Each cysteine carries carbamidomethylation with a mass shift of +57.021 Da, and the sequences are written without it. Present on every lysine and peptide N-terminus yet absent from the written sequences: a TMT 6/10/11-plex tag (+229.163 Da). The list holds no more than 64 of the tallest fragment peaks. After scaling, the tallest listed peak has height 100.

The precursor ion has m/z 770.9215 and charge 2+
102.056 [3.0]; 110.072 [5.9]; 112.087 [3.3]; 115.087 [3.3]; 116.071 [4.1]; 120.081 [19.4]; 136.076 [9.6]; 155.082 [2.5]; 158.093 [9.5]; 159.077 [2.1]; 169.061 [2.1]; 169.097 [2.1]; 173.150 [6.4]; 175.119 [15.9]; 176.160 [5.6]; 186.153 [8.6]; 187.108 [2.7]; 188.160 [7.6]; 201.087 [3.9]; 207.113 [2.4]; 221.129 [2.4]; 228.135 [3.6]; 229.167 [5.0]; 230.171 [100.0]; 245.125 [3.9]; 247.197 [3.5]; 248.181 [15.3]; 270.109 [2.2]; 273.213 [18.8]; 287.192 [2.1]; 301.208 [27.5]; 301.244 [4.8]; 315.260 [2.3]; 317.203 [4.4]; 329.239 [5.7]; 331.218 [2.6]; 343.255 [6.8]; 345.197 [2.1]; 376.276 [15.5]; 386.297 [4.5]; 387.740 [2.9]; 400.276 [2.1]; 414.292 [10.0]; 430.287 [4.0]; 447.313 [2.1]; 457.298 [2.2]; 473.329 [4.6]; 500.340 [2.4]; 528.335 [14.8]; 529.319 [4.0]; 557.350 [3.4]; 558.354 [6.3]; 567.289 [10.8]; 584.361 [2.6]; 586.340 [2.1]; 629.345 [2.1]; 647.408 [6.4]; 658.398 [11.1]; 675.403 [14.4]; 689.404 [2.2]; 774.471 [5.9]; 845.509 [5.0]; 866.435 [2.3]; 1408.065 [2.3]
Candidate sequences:
* ALNFVAEGTFSR, almost certain, 99%
Theoretical neutral mass: 1539.8248 Da; Mass error: +2.3 ppm; Measured neutral mass: 1539.828 Da; Order not fixed by the main ion series: G8-S11
Ions assigned: 102.056 (imm. E) | 112.087 (imm. R-NH3) | 120.081 (imm. F) | 158.093 (y1-NH3) | 175.119 (y1) | 230.171 (cleaved tag) | 245.125 (y2-NH3) | 273.213 (a1) | 301.208 (b1) | 386.297 (a2) | 414.292 (b2) | 500.340 (a3) | 528.335 (b3) | 567.289 (y5) | 647.408 (a4) | 675.403 (b4) | 774.471 (b5) | 845.509 (b6) | 866.435 (y8)

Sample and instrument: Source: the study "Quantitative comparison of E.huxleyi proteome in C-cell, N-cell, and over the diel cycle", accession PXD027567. Source organism: Emiliania huxleyi. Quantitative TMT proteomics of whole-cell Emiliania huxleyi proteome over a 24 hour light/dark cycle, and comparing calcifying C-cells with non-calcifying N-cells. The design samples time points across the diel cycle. Digestion of the proteins employed trypsin. Acquired on Q Exactive HF with HCD.